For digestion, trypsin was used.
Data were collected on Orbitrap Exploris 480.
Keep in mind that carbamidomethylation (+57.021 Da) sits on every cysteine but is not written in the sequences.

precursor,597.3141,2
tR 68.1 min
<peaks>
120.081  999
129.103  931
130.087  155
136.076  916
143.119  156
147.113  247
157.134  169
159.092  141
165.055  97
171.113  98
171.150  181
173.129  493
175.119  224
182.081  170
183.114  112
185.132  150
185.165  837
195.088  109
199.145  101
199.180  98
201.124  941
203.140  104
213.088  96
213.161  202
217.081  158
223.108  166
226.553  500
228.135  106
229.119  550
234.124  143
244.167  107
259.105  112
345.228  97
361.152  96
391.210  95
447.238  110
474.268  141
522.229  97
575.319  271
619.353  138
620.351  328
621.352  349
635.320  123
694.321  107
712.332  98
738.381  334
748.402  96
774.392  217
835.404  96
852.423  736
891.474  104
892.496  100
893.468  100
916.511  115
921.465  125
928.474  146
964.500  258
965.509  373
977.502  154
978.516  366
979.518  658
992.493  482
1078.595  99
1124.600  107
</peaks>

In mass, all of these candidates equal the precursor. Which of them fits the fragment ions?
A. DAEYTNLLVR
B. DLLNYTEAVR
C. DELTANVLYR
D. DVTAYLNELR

B, sequence DLLNYTEAVR.

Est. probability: 99%
Assignments: 201.12 [a2], 136.08 [immonium Y], 852.42 [y7], 229.12 [b2], 965.51 [y8], 738.38 [y6], 575.32 [y5], 175.12 [y1], 474.27 [y4], 1078.60 [y9], 345.23 [y3], 835.40 [y7-NH3]